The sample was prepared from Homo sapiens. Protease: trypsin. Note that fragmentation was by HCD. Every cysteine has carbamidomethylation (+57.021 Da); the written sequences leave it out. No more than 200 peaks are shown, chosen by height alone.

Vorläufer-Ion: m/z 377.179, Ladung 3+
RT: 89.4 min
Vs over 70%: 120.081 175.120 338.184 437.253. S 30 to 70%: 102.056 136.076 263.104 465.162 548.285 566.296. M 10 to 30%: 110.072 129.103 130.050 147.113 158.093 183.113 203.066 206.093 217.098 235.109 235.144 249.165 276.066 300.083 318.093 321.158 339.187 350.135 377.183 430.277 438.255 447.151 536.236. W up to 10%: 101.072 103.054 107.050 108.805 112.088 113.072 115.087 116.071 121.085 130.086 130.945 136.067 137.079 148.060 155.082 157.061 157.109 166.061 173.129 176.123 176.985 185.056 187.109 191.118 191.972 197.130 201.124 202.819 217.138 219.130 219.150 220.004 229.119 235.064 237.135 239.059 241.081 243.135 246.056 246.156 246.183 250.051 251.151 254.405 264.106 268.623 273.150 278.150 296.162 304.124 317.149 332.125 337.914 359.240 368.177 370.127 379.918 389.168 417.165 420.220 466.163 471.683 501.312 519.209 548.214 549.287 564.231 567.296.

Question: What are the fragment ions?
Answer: 175.120 = y1; 338.184 = y2; 437.253 = y3; 219.130 = y3^2; 566.296 = y4; 263.104 = b2; 350.135 = b3; 465.162 = b4; 564.231 = b5; 157.109 = y1-18; 158.093 = y1-17; 321.158 = y2-17; 548.285 = y4-18; 332.125 = b3-18; 447.151 = b4-18; 235.109 = a2; 536.236 = a5; 185.056 = int. DS-18; 201.124 = int. VE-28; 203.066 = int. DS; 229.119 = int. VE; 300.083 = int. DSD-18; 318.093 = int. DSD; 417.165 = int. DSDV; 102.056 = Imm-E; 112.088 = Imm-R-17; 120.081 = Imm-F; 136.076 = Imm-Y; 121.085 = Imm-F 13C; 137.079 = Imm-Y 13C; 176.123 = y1 13C; 264.106 = b2 13C; 339.187 = y2 13C; 438.255 = y3 13C; 466.163 = b4 13C; 549.287 = y4-18 13C; 567.296 = y4 13C

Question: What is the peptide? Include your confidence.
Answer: FDSDVEVYR
Conf.: confident

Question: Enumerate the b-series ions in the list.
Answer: b2, b3, b4 and b5.

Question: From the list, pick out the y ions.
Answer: y1, y2, y3 and y4.

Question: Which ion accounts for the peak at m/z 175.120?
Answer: m/z 175.120 is assigned as y1, that is, the last residue (R), charge 1+.